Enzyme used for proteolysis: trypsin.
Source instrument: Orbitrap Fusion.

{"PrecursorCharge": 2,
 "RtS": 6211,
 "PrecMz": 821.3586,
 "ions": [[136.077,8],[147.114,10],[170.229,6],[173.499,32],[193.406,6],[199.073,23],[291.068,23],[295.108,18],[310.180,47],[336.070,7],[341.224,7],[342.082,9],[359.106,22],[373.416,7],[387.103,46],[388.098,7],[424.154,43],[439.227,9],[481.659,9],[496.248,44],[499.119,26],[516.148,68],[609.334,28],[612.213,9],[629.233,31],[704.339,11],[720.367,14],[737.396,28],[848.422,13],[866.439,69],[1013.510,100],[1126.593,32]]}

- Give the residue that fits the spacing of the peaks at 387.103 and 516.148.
  The distance between the peaks is 129.045, which fits the residue mass of glutamate (E), 129.043.

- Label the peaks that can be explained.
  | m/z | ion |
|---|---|
| 147.114 | y(1) +K |
| 310.180 | y(2) +Y |
| 439.227 | y(3) +E |
| 496.248 | y(4) +G |
| 609.334 | y(5) +L |
| 737.396 | y(6) +Q |
| 866.439 | y(7) +E |
| 1013.510 | y(8) +F |
| 1126.593 | y(9) +L |
| 387.103 | b(3) +(-17.03)-QNC(+58.01) |
| 516.148 | b(4) +E |
| 629.233 | b(5) +L |
| 720.367 | y(6)-NH3 |
| 848.422 | y(7)-H2O |
| 499.119 | b(4)-NH3 |
| 359.106 | a(3) |
| 291.068 | internal-C(+58.01)E |
| 136.077 | Y immonium |

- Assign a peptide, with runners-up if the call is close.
  1. (-17.03)-QNC(+58.01)ELFEQLGEYK (prob. 99%)

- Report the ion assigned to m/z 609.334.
  That's y(5) at m/z 609.334, in other words the last 5 residues (LGEYK), charge 1+.

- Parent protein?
  Albumin (ALB, P02768, Homo sapiens), residues 414 to 426.

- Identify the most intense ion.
  m/z 1013.510, ion y(8), the last 8 residues (FEQLGEYK), charge 1+.